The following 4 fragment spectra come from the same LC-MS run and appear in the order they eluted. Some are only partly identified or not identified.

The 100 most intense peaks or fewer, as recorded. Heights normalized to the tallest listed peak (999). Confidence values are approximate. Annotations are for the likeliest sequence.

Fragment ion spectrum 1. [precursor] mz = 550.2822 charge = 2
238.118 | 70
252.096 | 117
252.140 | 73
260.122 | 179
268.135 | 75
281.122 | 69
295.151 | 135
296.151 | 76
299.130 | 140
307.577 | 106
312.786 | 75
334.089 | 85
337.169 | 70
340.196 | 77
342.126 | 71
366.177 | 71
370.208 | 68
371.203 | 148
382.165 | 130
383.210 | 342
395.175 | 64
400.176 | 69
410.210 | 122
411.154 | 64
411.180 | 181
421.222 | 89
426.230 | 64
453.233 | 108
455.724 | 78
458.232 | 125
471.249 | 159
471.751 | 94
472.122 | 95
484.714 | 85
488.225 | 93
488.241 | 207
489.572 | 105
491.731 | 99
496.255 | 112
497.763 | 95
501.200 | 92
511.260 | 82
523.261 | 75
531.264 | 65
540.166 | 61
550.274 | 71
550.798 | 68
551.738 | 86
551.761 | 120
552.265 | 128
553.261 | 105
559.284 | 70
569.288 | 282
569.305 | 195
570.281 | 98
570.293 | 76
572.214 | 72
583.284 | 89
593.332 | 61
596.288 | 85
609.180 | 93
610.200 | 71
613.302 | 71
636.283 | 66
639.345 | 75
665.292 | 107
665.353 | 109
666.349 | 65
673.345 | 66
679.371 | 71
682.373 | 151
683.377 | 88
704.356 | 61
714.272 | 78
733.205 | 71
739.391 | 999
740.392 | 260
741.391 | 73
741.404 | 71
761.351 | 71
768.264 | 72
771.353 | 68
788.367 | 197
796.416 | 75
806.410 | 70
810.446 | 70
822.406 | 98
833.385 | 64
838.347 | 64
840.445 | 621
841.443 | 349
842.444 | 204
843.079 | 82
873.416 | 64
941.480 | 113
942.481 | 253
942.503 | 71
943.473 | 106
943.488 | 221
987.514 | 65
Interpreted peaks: 383.210 [y3] | 569.288 [y4] | 682.373 [y5] | 739.391 [y6] | 370.208 [y6^2+] | 840.445 [y7] | 941.480 [y8] | 471.249 [y8^2+] | 260.122 [b3] | 531.264 [b6] | 295.151 [y2-NH3] | 552.265 [y4-NH3] | 665.353 [y5-NH3] | 497.763 [y9-H2O^2+] | 400.176 [b5-H2O] | 371.203 [int. LWA] | 471.751 [y8^2+ isotope] | 570.293 [y4 isotope] | 683.377 [y5 isotope] | 740.392 [y6 isotope] | 741.391 [y6 2nd isotope] | 841.443 [y7 isotope] | 842.444 [y7 2nd isotope]
Proposed sequence: SATTGLWAHR (0.99)
Elemental formula: C48H74N16O14 | Calculated mass: 1098.5570 Da

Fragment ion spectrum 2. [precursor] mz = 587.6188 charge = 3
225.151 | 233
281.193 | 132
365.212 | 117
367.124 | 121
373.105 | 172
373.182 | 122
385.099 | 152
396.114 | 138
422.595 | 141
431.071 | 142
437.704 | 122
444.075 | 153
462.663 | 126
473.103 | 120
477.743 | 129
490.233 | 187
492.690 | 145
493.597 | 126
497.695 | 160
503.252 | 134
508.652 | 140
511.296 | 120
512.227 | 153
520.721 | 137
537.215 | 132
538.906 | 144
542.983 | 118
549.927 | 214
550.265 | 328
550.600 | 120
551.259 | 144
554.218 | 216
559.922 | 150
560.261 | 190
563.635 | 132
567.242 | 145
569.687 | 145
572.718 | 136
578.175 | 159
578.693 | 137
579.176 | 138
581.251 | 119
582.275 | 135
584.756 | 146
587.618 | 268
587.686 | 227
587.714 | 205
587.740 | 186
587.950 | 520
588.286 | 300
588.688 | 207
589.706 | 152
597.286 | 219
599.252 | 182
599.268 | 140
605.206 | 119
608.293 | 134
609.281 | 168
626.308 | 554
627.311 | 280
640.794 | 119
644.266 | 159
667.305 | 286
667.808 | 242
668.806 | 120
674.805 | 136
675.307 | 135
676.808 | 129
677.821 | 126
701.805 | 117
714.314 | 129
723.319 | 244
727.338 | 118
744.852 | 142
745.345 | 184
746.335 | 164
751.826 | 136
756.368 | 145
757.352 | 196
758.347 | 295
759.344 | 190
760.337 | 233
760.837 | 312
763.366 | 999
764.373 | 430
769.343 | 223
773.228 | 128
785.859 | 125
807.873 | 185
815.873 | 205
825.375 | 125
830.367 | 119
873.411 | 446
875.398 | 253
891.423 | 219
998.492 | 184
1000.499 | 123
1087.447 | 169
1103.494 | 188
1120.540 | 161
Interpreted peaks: none
Proposed sequence: unassigned

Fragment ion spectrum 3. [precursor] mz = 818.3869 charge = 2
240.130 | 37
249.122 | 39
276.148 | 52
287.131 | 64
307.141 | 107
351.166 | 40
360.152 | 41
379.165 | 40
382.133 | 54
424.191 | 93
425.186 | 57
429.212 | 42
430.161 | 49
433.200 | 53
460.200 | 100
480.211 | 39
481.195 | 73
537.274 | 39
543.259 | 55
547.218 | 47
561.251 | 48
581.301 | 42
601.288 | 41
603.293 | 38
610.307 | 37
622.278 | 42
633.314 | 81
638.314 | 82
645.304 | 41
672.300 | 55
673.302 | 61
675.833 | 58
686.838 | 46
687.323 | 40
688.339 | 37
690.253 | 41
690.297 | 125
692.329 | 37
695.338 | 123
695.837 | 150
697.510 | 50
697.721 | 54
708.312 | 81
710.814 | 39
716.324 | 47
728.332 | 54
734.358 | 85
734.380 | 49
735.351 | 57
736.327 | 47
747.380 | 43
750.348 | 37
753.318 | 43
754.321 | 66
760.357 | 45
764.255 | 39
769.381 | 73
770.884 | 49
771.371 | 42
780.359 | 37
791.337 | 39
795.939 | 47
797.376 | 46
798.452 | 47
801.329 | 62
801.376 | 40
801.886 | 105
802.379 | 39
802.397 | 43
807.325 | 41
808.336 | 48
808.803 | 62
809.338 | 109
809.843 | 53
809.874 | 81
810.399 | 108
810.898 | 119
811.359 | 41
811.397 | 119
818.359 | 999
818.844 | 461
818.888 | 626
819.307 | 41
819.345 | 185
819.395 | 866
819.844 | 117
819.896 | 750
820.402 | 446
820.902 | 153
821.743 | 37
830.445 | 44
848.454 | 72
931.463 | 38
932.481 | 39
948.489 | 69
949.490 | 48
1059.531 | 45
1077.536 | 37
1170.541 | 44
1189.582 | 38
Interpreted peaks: none
Proposed sequence: no reliable match

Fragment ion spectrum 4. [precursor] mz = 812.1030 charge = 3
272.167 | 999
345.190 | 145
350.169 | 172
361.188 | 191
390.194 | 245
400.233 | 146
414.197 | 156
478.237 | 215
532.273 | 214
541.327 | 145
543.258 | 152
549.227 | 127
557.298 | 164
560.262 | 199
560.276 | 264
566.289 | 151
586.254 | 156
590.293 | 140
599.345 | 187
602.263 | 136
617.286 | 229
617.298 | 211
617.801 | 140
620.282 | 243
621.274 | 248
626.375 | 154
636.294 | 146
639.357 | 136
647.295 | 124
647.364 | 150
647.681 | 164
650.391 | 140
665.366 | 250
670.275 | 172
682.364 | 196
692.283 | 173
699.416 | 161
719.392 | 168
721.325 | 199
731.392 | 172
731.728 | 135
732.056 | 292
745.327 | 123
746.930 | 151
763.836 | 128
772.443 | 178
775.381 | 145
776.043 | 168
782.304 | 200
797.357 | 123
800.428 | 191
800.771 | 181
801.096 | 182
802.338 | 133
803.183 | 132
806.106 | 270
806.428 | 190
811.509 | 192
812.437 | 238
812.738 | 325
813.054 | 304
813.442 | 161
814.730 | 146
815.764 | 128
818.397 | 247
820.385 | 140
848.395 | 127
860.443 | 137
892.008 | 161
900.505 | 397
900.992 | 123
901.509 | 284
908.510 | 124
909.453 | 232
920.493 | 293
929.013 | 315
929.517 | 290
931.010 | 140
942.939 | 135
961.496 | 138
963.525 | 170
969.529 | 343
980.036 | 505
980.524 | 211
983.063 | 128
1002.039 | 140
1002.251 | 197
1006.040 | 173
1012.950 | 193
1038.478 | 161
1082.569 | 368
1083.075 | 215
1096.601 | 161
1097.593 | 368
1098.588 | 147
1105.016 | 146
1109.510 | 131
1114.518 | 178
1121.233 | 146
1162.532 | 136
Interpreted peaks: 272.167 [y2] | 599.345 [y5] | 900.505 [y16^2+] | 929.013 [y17^2+] | 731.392 [y20^3+] | 390.194 [b3] | 920.493 [y17-NH3^2+] | 560.262 [b5-H2O] | 617.286 [b6-H2O] | 860.443 [b16-NH3^2+] | 806.106 [precursor-H2O^3+] | 806.428 [precursor-NH3^3+] | 731.728 [y20^3+ isotope] | 732.056 [y20^3+ 2nd isotope] | 929.517 [y17^2+ isotope]
Proposed sequence: LEFSTGPNPSIAK(carb)HTLVVLDPR (0.30) or another sequence or form (0.70)

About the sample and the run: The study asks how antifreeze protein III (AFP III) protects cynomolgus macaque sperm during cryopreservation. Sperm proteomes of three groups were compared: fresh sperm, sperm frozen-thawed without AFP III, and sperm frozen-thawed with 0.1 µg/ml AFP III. Sample conditions: organism: Macaca fascicularis; material: sperm. The sample was digested using trypsin. The instrument used was timsTOF Pro.